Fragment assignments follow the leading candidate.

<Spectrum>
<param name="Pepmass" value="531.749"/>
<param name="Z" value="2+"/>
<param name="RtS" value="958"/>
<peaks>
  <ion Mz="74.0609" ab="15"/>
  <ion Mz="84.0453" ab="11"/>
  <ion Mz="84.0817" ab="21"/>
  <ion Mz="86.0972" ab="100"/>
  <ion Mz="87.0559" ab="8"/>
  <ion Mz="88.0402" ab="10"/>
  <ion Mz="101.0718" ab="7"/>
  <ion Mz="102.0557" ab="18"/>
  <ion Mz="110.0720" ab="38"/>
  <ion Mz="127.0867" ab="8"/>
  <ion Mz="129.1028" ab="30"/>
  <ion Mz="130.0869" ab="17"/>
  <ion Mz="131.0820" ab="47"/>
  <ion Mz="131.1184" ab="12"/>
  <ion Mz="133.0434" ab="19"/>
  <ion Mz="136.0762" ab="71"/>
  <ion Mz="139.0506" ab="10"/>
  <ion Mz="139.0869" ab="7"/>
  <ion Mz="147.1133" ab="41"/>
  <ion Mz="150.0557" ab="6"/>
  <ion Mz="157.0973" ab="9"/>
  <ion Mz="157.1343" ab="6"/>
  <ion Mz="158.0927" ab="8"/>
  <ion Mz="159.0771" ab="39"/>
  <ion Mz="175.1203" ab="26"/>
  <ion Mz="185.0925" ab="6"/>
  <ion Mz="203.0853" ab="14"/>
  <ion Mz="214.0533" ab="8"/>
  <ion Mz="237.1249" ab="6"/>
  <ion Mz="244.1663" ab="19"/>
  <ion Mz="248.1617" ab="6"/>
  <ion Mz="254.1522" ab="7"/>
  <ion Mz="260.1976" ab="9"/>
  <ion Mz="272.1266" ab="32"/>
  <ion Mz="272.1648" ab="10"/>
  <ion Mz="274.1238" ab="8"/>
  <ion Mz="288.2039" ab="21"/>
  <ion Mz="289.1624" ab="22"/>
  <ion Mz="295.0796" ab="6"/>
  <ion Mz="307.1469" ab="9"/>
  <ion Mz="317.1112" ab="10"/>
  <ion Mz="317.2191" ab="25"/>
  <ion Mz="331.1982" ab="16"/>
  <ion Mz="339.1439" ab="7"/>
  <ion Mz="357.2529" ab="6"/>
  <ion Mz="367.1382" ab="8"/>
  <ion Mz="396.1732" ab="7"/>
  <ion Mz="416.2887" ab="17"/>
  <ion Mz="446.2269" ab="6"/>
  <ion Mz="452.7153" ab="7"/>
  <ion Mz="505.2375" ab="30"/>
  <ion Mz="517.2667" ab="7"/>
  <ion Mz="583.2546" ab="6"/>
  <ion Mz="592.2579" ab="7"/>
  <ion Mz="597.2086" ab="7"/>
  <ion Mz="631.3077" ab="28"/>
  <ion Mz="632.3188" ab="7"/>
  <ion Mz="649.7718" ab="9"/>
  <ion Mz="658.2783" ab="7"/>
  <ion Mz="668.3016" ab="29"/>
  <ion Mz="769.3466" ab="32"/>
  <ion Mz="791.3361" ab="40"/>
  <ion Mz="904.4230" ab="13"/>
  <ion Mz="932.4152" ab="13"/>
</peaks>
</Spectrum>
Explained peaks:
147.1133  y1
244.1663  y2
331.1982  y3
446.2269  y4
517.2667  y5
631.3077  y6
791.3361  y7
396.1732  y7(2+)
904.4230  y8
452.7153  y8(2+)
159.0771  b2
272.1648  b3
129.1028  y1-18
130.0869  y1-17
254.1522  b3-18
131.0820  a2
84.0817  imm(K-17)
86.0972  imm(L/I)
87.0559  imm(N)
88.0402  imm(D)
133.0434  imm(C(cam))
Best match: SALC(+57.02)NADSPK - 0.99
Chemical formula: C42H71N13O17S | Monoisotopic mass: 1061.4812 Da | Intensity explained: 44% | Bonds covered: 8 of 9 | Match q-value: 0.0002 | Protein: Sister chromatid cohesion protein PDS5 homolog A (PDS5A, Q29RF7) | Protein's organism: Homo sapiens | Neutral mass: 1061.483 Da | Stretches of unproven order: S1-A2

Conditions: The sample originates from Homo sapiens. Sample details: time: 1 h; method: label-free. Digest: trypsin. Precursor fragmentation: HCD.